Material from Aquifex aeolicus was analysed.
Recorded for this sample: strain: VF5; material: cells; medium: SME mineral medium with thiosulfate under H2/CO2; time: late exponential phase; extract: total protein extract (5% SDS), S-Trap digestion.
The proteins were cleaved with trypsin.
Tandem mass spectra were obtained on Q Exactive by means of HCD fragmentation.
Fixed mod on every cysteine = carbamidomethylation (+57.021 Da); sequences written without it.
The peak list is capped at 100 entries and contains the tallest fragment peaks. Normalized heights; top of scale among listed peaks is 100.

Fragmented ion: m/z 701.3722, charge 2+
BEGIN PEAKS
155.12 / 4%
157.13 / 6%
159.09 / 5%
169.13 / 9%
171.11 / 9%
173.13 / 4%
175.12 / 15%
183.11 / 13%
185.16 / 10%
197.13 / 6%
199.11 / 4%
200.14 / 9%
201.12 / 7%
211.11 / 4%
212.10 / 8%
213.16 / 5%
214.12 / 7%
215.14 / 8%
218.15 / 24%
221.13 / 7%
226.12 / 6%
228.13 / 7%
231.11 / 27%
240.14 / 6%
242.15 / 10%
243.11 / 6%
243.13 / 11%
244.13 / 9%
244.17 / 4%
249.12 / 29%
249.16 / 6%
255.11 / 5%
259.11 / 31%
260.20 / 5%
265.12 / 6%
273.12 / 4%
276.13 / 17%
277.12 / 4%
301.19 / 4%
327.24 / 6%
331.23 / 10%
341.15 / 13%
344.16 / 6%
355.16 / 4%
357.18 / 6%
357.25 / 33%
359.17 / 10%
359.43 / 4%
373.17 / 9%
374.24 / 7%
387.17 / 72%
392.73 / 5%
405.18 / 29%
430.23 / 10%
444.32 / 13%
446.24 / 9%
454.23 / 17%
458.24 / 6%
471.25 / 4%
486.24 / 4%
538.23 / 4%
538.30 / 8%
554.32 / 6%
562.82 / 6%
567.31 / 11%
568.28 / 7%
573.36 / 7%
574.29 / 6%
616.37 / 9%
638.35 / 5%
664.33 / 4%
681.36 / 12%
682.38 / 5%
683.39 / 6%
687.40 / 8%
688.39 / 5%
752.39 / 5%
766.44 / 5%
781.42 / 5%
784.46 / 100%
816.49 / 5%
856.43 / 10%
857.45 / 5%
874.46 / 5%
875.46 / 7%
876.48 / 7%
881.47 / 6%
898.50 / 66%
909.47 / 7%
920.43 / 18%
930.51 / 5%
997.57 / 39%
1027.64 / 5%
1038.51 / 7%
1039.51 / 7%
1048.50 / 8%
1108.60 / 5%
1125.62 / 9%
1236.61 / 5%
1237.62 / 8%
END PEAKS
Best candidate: EFQVNPNELIAK [very high, 99%]
PTMs: none | Calculated mass: 1400.7300 Da | Precursor mass error: -0.1 ppm | Explained intensity: 55% | Cleavages seen: 9 of 11 | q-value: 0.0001 | Measured neutral mass: 1400.730 Da
Assignments: 218.15 y2, 331.23 y3, 444.32 y4, 573.36 y5, 687.40 y6, 784.46 y7, 392.73 y7(2+), 898.50 y8, 997.57 y9, 1125.62 y10, 277.12 b2, 405.18 b3, 200.14 y2-H2O, 201.12 y2-NH3, 766.44 y7-H2O, 881.47 y8-NH3, 1108.60 y10-NH3, 554.32 y10-H2O(2+), 259.11 b2-H2O, 387.17 b3-H2O, 486.24 b4-H2O, 1237.62 b11-H2O, 249.12 a2, 212.10 NP internal, 214.12 VN internal, 215.14 EL-CO internal, 228.13 QV internal, 243.13 EL internal, 276.13 FQ internal, 341.15 PNE internal, 357.18 NEL internal, 454.23 PNEL internal, 567.31 PNELI internal, 638.35 PNELIA internal